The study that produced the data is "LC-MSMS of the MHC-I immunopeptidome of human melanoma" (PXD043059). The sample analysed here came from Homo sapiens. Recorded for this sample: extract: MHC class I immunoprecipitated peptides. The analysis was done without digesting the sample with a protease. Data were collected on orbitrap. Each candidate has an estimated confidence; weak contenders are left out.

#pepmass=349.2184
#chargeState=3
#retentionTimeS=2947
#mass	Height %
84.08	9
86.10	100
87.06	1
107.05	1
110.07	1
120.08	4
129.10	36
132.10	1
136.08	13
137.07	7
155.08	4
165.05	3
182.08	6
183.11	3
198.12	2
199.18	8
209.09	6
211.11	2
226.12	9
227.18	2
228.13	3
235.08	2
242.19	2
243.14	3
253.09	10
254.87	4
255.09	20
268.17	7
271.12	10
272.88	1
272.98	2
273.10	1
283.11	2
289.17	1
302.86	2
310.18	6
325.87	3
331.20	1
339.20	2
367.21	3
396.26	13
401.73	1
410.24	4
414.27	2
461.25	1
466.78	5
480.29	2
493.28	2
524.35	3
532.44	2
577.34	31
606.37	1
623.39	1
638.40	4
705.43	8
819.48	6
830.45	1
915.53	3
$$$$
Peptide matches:
* LLNKPGLKY (50%)
* ILNKPGLKY (50%)
Mass alone cannot separate the I and L versions.
Interpreted peaks under the best match: imm L/I at 86.10, y(5) at 577.34, int. KPGL at 396.26, imm Y at 136.08, imm K-NH3 at 84.08, a(2) at 199.18, y(6) at 705.43, int. PGL at 268.17, y(1) at 182.08, y(2) at 310.18, y(7) at 819.48, y(8)(2+) at 466.78, y(7)(2+) at 410.24, int. PG at 155.08, int. NK at 243.14, int. LN at 228.13, y(8)-NH3 at 915.53, int. LK at 242.19, y(4) at 480.29, b(2) at 227.18, b(6) at 623.39, y(5)(2+) at 289.17, imm N at 87.06, b(6)-NH3 at 606.37, y(7)-NH3(2+) at 401.73